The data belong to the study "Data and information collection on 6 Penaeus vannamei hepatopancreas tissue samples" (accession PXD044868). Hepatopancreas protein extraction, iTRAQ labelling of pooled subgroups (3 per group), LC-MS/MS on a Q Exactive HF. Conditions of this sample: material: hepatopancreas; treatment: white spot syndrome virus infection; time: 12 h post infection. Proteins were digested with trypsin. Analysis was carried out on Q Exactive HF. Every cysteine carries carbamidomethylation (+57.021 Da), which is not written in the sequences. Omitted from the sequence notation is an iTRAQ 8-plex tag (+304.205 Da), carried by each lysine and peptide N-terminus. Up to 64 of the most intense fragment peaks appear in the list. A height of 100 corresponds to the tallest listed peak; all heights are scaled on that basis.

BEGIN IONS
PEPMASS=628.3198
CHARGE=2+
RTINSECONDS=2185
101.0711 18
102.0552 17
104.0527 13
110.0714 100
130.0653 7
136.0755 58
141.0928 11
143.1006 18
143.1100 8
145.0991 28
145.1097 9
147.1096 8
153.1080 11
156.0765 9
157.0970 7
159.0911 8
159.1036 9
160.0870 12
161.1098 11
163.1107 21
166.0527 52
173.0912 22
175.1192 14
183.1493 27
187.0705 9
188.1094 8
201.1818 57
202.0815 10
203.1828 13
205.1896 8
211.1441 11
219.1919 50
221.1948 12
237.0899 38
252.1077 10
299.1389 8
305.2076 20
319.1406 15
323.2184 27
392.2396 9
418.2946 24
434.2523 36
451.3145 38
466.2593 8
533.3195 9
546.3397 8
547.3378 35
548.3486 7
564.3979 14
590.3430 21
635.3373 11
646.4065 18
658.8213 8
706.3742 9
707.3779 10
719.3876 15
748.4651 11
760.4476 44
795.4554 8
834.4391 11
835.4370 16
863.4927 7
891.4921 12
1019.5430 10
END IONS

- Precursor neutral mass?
  1254.625 Da, where the mass equals 2 times (m/z − 1.00728).

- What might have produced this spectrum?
  LEVNMQAM[Oxidation] [0.99]

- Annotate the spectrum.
  y1+ 166.0527, y2+ 237.0899, b1+ 418.2946, b2+ 547.3378, b3+ 646.4065, b4+ 760.4476, b5+ 891.4921, b6+ 1019.5430, y2-CH4SO+ 173.0912, a5+ 863.4927, immonium Q 101.0711, immonium E 102.0552, immonium M 104.0527